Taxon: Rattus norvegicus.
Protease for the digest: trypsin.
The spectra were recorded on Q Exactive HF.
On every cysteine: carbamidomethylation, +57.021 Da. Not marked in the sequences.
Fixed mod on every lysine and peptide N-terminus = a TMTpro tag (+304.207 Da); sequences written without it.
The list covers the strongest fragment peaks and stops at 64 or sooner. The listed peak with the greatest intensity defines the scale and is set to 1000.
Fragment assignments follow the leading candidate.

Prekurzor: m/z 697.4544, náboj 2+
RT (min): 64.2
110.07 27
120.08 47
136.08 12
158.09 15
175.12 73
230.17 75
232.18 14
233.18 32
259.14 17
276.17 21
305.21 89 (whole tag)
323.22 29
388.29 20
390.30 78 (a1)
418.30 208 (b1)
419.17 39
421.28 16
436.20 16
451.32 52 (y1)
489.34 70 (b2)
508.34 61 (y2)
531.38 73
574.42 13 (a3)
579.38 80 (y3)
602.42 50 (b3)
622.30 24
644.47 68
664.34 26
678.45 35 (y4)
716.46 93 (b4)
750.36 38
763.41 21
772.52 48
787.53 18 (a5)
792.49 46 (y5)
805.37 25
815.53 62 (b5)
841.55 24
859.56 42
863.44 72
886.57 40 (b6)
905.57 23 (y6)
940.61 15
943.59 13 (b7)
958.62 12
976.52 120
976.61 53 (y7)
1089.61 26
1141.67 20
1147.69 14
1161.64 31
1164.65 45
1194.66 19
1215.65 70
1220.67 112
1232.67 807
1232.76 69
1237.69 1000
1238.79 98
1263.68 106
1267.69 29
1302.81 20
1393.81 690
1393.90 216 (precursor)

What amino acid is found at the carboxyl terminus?
Lysine (K)

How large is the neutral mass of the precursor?
Mass (neutral) 1392.894 Da, computed as (m/z − 1.00728) × 2.

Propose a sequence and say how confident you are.
IALNVAGK
Estimated confidence: 99%
Probable co-eluting peptide: LILQSVCTR, 2+, precursor 697.41. Ions: 175.12 = y1; 276.17 = y2; 436.20 = y3; 531.38 = b2; 622.30 = y5; 644.47 = b3; 750.36 = y6; 772.52 = b4; 859.56 = b5; 863.44 = y7; 958.62 = b6; 976.52 = y8